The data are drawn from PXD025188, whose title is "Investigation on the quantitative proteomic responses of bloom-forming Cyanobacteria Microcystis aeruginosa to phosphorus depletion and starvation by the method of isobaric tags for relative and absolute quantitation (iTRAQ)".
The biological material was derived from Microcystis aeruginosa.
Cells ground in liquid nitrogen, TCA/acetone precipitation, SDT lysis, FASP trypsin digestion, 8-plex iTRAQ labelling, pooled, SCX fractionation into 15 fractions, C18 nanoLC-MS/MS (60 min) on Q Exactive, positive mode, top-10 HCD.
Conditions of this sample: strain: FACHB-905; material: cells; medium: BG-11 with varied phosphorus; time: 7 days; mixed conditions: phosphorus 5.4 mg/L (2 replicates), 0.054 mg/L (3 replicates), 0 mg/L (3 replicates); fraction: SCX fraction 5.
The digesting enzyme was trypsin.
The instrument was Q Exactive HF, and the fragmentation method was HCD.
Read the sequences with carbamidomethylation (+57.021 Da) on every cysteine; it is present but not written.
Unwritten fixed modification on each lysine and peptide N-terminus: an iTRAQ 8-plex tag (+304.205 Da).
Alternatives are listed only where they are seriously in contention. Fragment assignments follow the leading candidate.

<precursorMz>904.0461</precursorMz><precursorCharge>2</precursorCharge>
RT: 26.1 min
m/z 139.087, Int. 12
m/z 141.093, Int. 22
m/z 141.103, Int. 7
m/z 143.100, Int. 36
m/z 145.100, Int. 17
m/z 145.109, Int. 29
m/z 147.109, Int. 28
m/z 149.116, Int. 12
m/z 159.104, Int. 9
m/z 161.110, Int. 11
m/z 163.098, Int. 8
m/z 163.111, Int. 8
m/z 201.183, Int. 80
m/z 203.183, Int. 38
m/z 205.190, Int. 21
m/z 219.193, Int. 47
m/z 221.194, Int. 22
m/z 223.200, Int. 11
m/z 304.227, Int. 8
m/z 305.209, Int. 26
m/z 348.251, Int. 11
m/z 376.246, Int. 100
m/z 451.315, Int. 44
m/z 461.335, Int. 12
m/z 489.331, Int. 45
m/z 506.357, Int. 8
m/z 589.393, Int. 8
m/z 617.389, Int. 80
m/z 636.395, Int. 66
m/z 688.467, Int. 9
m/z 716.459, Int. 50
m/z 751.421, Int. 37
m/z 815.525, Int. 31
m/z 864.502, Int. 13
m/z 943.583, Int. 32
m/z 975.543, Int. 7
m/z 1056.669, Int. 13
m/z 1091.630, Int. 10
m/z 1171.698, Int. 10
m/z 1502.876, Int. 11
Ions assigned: {"451.315": "y1 +K", "636.395": "y3 +GQ", "751.421": "y4 +N[Deamidated]", "864.502": "y5 +I", "1091.630": "y7 +VQ", "376.246": "b1 +A", "489.331": "b2 +L", "617.389": "b3 +Q", "716.459": "b4 +V", "815.525": "b5 +V", "943.583": "b6 +Q", "1056.669": "b7 +I", "1171.698": "b8 +N[Deamidated]", "975.543": "y6-NH3", "348.251": "a1", "461.335": "a2", "589.393": "a3", "688.467": "a4", "305.209": "whole tag"}
Peptide call: ALQVVQIN[Deamidated]GQK, 0.99
Modified residues: deamidation on N8
Calculated monoisotopic mass: 1806.0825 Da
Mass error: -2.7 ppm
Intensity explained: 58%
Bonds covered: 9 of 10
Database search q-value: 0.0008
Source protein: Hydrophobic amino acid uptake ABC-transporter (MAE_24210, B0JH91)
Position in protein: 329-339
Observed mass: 1806.078 Da